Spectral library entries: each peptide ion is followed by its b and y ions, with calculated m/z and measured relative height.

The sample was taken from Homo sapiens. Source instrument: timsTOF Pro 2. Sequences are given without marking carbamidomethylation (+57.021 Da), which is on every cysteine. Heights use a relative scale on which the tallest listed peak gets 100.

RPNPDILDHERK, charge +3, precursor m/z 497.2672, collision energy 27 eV
285.161	80	y4 2+
290.646	62	b5 2+
368.204	100	b3
399.217	89	y6 2+
529.773	55	b9 2+
561.799	40	y9 2+
569.315	56	y4
580.284	57	b5
594.294	41	b10 2+
684.342	41	y5
693.368	37	b6
797.426	62	y6
806.452	15	b7
910.510	74	y7
921.479	44	b8

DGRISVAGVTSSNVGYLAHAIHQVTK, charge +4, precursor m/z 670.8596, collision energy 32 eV
248.160	19	y2
347.229	11	y3
350.193	13	b7 2+
378.704	9	b8 2+
428.238	14	b9 2+
467.267	10	y8 2+
475.287	8	y4
478.762	24	b10 2+
529.273	19	b5
559.327	18	y10 2+
612.346	13	y5
622.815	15	b13 2+
628.341	19	b6
640.859	17	y11 2+
669.370	48	y12 2+
672.349	31	b14 2+
699.378	19	b7
718.904	18	y13 2+
725.430	10	y6
756.400	100	b8
775.926	22	y14 2+
796.468	5	y7
819.442	45	y15 2+
855.468	81	b9
862.958	71	y16 2+
913.481	65	y17 2+
933.526	30	y8
956.516	21	b10
963.016	11	y18 2+
991.526	16	y19 2+
1004.564	17	y9
1043.548	7	b11
1117.648	1	y10
1130.580	10	b12
1244.623	7	b13
1280.711	8	y11
1337.732	1	y12
1436.801	2	y13

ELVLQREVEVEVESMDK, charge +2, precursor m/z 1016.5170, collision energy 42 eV
262.140	82	y2
342.202	50	b3
393.180	45	y3
480.212	46	y4
609.255	98	y5
837.366	46	y7
936.434	37	y8
967.557	54	b8
1065.477	80	y9
1164.545	45	y10
1195.668	34	b10
1552.822	100	b13

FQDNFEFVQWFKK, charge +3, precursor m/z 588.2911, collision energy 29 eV
275.208	17	y2
276.134	30	b2
304.681	1	y4 2+
391.161	19	b3
418.245	22	y6 2+
422.276	42	y3
491.779	58	y7 2+
505.204	14	b4
556.300	24	y8 2+
608.355	47	y4
629.835	28	y9 2+
652.273	20	b5
686.856	11	y10 2+
736.414	89	y5
744.370	100	y11 2+
781.315	31	b6
808.399	54	y12 2+
808.880	31	b12 2+
835.482	51	y6
928.384	30	b7
982.551	24	y7
1027.452	9	b8
1111.594	20	y8
1155.510	1	b9
1258.662	15	y9
1372.705	6	y10
1487.732	8	y11

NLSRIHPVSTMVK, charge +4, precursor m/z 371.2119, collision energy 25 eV
377.222	93	y3
381.215	32	y7 2+
409.735	91	b7 2+
471.267	35	b4
478.269	76	y4
565.301	100	y5
664.370	90	y6
721.410	51	b6
761.423	52	y7

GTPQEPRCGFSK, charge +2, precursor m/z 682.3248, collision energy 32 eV
234.145	76	y2
438.235	100	y4
766.384	7	b7
851.419	79	y7
980.462	38	y8
1108.520	29	y9
1130.505	8	b10
1205.573	17	y10

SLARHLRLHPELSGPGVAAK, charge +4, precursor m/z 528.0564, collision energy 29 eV
271.668	36	y6 2+
283.164	49	b5 2+
289.187	27	y3
300.179	30	y7 2+
388.255	18	y4
417.756	29	b7 2+
428.262	51	b4
445.277	42	y5
513.285	32	y11 2+
542.330	15	y6
542.828	100	b9 2+
565.320	33	b5
591.354	20	b10 2+
599.351	76	y7
655.876	53	b11 2+
686.383	49	y8
712.418	63	b12 2+
755.934	22	b13 2+
784.444	7	b14 2+
799.467	16	y9
861.482	30	b16 2+
911.016	33	b17 2+
928.510	19	y10
947.590	27	b8
1084.649	20	b9

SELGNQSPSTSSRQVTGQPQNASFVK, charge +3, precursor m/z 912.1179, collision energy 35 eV
217.082	42	b2
246.181	56	y2
330.166	23	b3
387.187	41	b4
480.282	39	y4
501.230	29	b5
551.319	24	y5
588.804	92	y11 2+
629.289	22	b6
665.362	45	y6
666.313	100	b13 2+
716.321	43	b7
779.876	62	b15 2+
780.418	40	y14 2+
793.420	56	y7
823.934	69	y15 2+
830.400	59	b16 2+
867.450	53	y16 2+
890.473	44	y8
917.974	40	y17 2+
922.940	59	b18 2+
1001.453	31	b10
1010.016	42	y19 2+
1053.532	64	y20 2+
1075.553	27	y10
1092.517	60	b21 2+
1117.562	52	y21 2+
1128.036	65	b22 2+
1174.583	71	y22 2+
1176.601	34	y11
1203.094	98	y23 2+

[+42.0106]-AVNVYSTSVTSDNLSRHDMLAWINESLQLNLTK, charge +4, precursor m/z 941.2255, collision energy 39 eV
213.123	25	b2
248.160	41	y2
327.166	92	b3
415.261	39	y7 2+
426.235	100	b4
475.287	44	y4
523.298	58	y9 2+
580.320	36	y10 2+
588.372	68	y5
589.298	28	b5
636.862	23	y11 2+
676.330	21	b6
716.430	66	y6
829.514	39	y7
916.546	60	y8
994.969	52	b18 2+
1045.589	17	y9
1091.576	21	y18 2+
1117.031	33	b20 2+
1152.550	38	b21 2+
1159.632	34	y10
1245.589	31	b22 2+
1272.716	20	y11
1302.132	21	b23 2+
1493.259	26	y26 2+

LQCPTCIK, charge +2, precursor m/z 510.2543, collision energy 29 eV
242.150	28	b2
260.197	22	y2
402.181	15	b3
420.228	17	y3
521.275	22	y4
618.328	73	y5
760.312	12	b6
778.359	100	y6
906.417	33	y7